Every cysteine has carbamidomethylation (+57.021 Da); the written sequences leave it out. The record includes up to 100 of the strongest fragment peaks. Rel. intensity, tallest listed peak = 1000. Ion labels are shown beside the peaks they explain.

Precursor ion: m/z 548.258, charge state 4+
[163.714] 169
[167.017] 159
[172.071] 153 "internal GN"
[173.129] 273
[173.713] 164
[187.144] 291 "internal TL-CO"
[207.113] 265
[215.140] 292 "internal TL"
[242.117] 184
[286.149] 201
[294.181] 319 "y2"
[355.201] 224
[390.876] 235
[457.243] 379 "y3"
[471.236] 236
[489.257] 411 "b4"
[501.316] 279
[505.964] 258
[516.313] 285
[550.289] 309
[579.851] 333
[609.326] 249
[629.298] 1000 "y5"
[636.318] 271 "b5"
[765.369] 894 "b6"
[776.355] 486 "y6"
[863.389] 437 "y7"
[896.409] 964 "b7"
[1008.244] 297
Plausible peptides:
1. HHTLFEMLGNFSFGDYFK: secure, 99%
Molecular formula: C104H140N24O27S; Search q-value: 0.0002; Source protein: Alanine--tRNA ligase (alaS, P56452)

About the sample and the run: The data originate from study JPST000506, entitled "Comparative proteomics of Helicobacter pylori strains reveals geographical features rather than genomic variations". Experimental condition: organism: Helicobacter pylori. Proteins were cut into peptides with trypsin.